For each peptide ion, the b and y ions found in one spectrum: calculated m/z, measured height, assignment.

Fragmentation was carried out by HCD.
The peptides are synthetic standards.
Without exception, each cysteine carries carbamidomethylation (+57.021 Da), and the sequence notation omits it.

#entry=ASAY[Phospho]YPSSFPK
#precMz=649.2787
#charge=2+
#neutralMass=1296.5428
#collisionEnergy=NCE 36
# mass Abund assignment
662.35 1.00 y6
244.17 0.70 y2
825.41 0.41 y7
159.08 0.21 b2
1068.44 0.20 y8
473.14 0.13 b4
478.27 0.13 y4
565.30 0.12 y5
147.11 0.10 y1
1139.48 0.07 y9
230.11 0.05 b3
331.68 0.04 y6 2+
636.21 0.02 b5
570.24 0.01 y9 2+
733.26 0.01 b6

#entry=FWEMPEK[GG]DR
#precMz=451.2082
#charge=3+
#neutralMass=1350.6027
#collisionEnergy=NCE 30
# mass Abund assignment
379.69 1.00 y5 2+
758.38 0.74 y5
334.15 0.43 b2
532.28 0.38 y3
463.20 0.30 b3
175.12 0.23 y1
661.33 0.23 y4
290.15 0.18 y2
889.42 0.12 y6
445.21 0.09 y6 2+
1018.46 0.05 y7
331.17 0.04 y4 2+

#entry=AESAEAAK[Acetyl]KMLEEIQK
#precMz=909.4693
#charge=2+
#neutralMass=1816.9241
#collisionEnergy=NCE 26
# mass Abund assignment
809.43 1.00 y14 2+
1018.56 0.52 y8
715.85 0.50 b13 2+
890.47 0.50 y7
1259.70 0.49 y10
275.17 0.48 y2
800.38 0.44 b8
1188.67 0.39 y9
1330.74 0.35 y11
1430.68 0.34 b13
1543.77 0.34 b14
665.87 0.33 y11 2+
517.30 0.32 y4
1301.64 0.31 b12
1172.60 0.30 b11
388.26 0.28 y3
147.11 0.27 y1
759.42 0.25 y6
1059.51 0.25 b10
288.12 0.23 b3
201.09 0.21 b2
630.27 0.21 b7
730.39 0.19 y12 2+
646.34 0.18 y5
765.91 0.16 y13 2+
488.20 0.10 b5
559.24 0.10 b6
1459.78 0.09 y12
359.16 0.08 b4
873.95 0.07 y15 2+

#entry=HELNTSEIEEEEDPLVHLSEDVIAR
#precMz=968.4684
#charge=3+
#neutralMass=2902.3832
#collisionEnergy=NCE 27
# mass Abund assignment
674.88 1.00 y12 2+
267.11 0.47 b2
1039.55 0.41 y9
520.28 0.35 y9 2+
789.41 0.35 y7
1319.15 0.35 y23 2+
902.49 0.29 y8
1555.64 0.29 b13
458.31 0.18 y4
924.44 0.18 b8
1001.46 0.18 b17 2+
811.36 0.12 b7
1058.00 0.12 b18 2+
1138.62 0.12 y10
1262.61 0.12 y22 2+
1348.76 0.12 y12
175.12 0.06 y1
380.19 0.06 b3
494.24 0.06 b4
569.81 0.06 y10 2+
595.28 0.06 b5
732.40 0.06 y13 2+
861.44 0.06 y15 2+
990.48 0.06 y17 2+
1047.02 0.06 y18 2+
1053.48 0.06 b9

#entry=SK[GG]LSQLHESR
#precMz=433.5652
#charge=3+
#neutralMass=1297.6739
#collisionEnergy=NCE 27
# mass Abund assignment
485.26 1.00 y8 2+
428.72 0.42 y7 2+
528.25 0.26 y4
391.19 0.16 y3
641.34 0.12 y5
262.15 0.09 y2
264.63 0.09 y4 2+
330.18 0.06 b2
856.43 0.06 y7
385.20 0.05 y6 2+
321.17 0.04 y5 2+
443.26 0.04 b3
606.33 0.04 y9 2+
769.40 0.04 y6
658.35 0.03 b5
175.12 0.02 y1
969.51 0.02 y8
454.75 0.01 b7 2+
771.44 0.01 b6

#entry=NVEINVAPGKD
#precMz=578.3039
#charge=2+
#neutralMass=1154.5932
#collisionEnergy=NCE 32
# mass Abund assignment
416.21 1.00 y4
214.12 0.37 b2
487.25 0.33 y5
942.49 0.29 y9
343.16 0.23 b3
700.36 0.17 y7
813.45 0.12 y8
319.16 0.09 y3
456.25 0.07 b4
262.14 0.06 y2
586.32 0.04 y6

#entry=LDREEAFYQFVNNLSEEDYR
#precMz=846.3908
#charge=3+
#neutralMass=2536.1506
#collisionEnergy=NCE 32
# mass Abund assignment
798.33 1.00 y6
861.41 0.78 b7
1139.50 0.67 y9
1152.53 0.63 b9
338.18 0.50 y2
1025.45 0.49 y8
911.41 0.37 y7
1024.47 0.35 b8
576.77 0.25 b9 2+
1238.56 0.23 y10
711.29 0.22 y5
714.34 0.21 b6
1299.60 0.21 b10
582.25 0.18 y4
650.30 0.17 b10 2+
912.42 0.17 y14 2+
175.12 0.15 y1
453.21 0.14 y3
643.30 0.13 b5
1385.63 0.13 y11
512.74 0.11 b8 2+
870.42 0.10 b14 2+
1398.67 0.10 b11
813.88 0.05 b13 2+
229.12 0.02 b2
385.22 0.02 b3
431.21 0.02 b7 2+
756.86 0.02 b12 2+
1513.69 0.02 y12
699.84 0.01 b11 2+